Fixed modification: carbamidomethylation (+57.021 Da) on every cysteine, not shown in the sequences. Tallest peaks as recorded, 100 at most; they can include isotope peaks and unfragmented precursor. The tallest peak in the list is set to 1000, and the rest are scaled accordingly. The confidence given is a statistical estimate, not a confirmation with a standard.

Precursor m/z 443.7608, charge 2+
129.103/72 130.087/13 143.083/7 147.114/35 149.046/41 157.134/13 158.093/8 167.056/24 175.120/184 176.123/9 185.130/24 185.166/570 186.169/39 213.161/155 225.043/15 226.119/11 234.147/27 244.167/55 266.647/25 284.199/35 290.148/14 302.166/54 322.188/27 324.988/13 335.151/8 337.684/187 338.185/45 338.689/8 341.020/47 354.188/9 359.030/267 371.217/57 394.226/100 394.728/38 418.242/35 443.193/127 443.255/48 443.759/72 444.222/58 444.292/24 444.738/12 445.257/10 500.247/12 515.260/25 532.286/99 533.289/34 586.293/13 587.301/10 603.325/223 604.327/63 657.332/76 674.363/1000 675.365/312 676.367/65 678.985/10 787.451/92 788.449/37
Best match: VIAANKDR
How sure: confident, 99%
Mods: none | Elemental formula: C37H67N13O12 | Calculated mass: 885.5032 Da
Annotation: 175.120 y1+, 290.148 y2+, 418.242 y3+, 532.286 y4+, 266.647 y4++, 603.325 y5+, 302.166 y5++, 674.363 y6+, 337.684 y6++, 787.451 y7+, 394.226 y7++, 213.161 b2+, 284.199 b3+, 158.093 y1-NH3+, 515.260 y4-NH3+, 586.293 y5-NH3+, 657.332 y6-NH3+, 185.166 a2+, 443.759 precursor++, 143.083 int AA, 157.134 int IA-CO, 185.130 int IA, 176.123 y1+ 13C, 186.169 a2+ 13C, 338.185 y6++ 13C, 338.689 y6++ 13C2, 394.728 y7++ 13C, 533.289 y4+ 13C, 587.301 y5-NH3+ 13C, 604.327 y5+ 13C, 675.365 y6+ 13C, 676.367 y6+ 13C2, 788.449 y7+ 13C

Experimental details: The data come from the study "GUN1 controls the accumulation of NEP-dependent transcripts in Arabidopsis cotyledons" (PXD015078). In terms of species, the sample is from Arabidopsis thaliana. Sample conditions: strain: Col-0; genotype: wild type; material: seedlings (cotyledons); treatment: lincomycin; time: 6 days after sowing; extract: soluble protein fraction. Digestion of the proteins employed trypsin. Instrument for these spectra: Q Exactive.